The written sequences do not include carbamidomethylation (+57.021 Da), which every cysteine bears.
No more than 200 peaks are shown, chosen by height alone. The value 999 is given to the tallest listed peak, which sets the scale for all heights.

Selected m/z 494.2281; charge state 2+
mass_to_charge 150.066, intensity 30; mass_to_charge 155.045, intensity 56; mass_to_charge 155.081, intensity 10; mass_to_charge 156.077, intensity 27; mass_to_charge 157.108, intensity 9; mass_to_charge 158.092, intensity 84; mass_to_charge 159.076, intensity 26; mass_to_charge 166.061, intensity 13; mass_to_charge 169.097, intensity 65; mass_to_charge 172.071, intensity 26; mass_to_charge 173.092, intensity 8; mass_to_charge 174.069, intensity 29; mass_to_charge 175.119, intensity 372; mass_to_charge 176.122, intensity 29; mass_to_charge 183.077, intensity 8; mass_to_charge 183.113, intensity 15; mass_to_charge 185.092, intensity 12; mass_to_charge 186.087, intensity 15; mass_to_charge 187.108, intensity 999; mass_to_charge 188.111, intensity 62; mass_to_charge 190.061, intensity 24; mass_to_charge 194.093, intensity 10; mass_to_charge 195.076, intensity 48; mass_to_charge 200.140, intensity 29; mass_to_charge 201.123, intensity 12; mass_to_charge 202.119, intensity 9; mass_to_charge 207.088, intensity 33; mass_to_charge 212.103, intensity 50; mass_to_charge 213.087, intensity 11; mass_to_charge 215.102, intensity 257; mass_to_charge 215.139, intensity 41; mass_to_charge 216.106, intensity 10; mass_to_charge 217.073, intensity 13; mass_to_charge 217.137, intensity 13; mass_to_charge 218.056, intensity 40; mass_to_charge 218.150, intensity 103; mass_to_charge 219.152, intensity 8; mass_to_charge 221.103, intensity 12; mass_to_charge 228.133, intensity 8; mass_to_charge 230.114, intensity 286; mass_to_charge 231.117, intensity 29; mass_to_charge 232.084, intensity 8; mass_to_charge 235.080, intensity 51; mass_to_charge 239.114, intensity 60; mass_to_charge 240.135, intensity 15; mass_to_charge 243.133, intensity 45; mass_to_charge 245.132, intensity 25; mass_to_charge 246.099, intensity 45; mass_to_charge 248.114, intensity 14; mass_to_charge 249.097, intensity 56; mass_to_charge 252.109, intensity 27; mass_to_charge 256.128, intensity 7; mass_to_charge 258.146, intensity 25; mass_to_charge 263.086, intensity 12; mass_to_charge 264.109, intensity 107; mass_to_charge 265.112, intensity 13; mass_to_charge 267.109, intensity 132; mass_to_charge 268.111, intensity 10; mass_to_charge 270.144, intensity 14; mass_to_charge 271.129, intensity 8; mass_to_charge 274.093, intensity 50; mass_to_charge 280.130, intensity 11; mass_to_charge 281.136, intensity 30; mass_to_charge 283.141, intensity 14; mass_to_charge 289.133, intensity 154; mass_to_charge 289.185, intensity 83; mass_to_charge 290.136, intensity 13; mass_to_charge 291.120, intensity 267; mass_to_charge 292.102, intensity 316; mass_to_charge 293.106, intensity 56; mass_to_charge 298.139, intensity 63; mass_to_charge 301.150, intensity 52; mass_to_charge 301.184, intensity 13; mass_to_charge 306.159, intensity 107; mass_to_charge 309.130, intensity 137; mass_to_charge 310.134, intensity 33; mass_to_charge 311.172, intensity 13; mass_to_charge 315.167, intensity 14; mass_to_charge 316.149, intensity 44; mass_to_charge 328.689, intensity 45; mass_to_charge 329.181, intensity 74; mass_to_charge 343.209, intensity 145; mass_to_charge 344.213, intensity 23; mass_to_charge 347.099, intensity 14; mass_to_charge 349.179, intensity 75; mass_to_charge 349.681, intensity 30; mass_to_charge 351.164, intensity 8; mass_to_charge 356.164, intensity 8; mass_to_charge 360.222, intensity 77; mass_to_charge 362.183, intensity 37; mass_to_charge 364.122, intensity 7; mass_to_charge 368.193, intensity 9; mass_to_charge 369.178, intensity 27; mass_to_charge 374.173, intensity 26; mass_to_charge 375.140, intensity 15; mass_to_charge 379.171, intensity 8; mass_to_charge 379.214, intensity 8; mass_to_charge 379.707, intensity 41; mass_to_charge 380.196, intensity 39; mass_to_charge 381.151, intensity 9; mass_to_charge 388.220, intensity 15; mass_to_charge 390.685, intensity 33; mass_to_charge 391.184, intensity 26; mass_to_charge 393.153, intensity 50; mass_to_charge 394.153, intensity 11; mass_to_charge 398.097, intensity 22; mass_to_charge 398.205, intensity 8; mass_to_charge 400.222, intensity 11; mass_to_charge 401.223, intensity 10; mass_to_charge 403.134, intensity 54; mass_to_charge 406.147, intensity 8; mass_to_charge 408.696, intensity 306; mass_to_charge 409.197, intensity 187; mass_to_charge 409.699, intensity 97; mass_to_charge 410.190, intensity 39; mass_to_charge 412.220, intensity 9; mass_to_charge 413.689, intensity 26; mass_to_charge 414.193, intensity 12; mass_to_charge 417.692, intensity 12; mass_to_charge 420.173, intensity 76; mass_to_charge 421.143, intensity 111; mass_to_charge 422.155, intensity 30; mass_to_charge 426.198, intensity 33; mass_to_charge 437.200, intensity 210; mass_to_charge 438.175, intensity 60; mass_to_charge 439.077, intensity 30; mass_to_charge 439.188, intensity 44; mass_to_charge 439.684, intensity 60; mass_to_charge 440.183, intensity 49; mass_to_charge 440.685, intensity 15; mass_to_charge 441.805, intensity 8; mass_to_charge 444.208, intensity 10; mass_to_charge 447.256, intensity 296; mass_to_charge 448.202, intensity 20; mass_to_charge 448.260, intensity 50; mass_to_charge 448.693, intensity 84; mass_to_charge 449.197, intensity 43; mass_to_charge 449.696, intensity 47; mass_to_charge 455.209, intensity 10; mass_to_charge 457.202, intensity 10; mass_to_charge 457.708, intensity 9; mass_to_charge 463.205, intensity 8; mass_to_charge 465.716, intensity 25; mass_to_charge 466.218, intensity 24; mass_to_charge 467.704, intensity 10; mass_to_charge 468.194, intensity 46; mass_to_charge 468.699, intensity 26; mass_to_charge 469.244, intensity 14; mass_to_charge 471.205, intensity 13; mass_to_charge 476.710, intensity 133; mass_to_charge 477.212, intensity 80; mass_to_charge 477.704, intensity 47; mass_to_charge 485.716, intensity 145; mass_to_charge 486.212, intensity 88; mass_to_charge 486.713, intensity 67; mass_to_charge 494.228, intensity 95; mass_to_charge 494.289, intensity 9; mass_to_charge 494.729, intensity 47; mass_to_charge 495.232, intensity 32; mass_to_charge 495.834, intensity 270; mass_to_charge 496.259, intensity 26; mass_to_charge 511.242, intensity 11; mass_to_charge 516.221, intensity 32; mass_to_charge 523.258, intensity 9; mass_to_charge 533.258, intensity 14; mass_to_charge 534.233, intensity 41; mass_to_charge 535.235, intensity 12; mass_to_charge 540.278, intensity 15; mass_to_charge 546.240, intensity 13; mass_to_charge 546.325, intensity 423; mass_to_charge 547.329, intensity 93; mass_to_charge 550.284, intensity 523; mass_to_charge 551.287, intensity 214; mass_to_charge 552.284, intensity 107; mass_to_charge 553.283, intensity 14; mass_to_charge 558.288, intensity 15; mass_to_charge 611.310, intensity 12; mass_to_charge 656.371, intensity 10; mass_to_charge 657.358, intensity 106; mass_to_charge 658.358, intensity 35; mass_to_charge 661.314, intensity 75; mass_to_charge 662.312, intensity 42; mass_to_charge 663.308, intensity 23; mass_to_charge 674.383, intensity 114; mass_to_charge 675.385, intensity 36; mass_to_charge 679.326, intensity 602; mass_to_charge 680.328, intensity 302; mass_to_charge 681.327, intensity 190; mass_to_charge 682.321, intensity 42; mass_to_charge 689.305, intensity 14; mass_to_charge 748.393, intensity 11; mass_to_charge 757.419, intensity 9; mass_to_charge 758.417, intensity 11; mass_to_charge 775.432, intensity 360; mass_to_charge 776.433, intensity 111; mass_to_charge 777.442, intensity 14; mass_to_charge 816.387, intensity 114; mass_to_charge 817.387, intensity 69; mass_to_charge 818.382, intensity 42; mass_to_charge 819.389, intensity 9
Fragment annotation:
ion	m/z
y1 +R	175.119
y2 +M	306.159
y3 +M	437.200
y4 +I	550.284
y5 +E	679.326
y6 +H	816.387
y6^2+	408.696
y7^2+ +N	465.716
b2 +GN	172.071
b3 +H	309.130
b4 +E	438.175
y1-H2O	157.108
y1-NH3	158.092
y2-NH3	289.133
y3-NH3	420.173
y4-NH3	533.258
y5-H2O	661.314
y7-NH3^2+	457.202
b2-NH3	155.045
b3-H2O	291.120
b3-NH3	292.102
b4-NH3	421.143
b5-NH3	534.233
a3	281.136
precursor-NH3^2+	485.716
precursor^2+	494.228
internal EIM-H2O	356.164
internal HEI-H2O	362.183
internal EIM	374.173
internal HEI	380.196
internal NHE	381.151
y1 isotope	176.122
y2-NH3 isotope	290.136
b3-NH3 isotope	293.106
b3 isotope	310.134
y6^2+ isotope	409.197
y6^2+ 2nd isotope	409.699
y7-NH3^2+ isotope	457.708
y7^2+ isotope	466.218
precursor^2+ isotope	494.729
precursor^2+ 2nd isotope	495.232
b5-NH3 isotope	535.235
y4 isotope	551.287
y5-H2O isotope	662.312
y5 isotope	680.328
y5 2nd isotope	681.327
y6 isotope	817.387
Likeliest peptide: GNHEIMMR, confident
Mass error: -1.0 ppm | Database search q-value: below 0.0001 | Protein's organism: Ruegeria pomeroyi

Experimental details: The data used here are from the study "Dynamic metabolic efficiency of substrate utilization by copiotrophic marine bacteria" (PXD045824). The study covers Alteromonas macleodii and Ruegeria pomeroyi DSS-3. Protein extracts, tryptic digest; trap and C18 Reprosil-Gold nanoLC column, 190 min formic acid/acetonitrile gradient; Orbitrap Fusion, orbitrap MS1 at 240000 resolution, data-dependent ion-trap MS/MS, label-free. Sample details: strain: DSS-3; material: cells; medium: acetate. enzyme=trypsin. Source instrument: Orbitrap Fusion.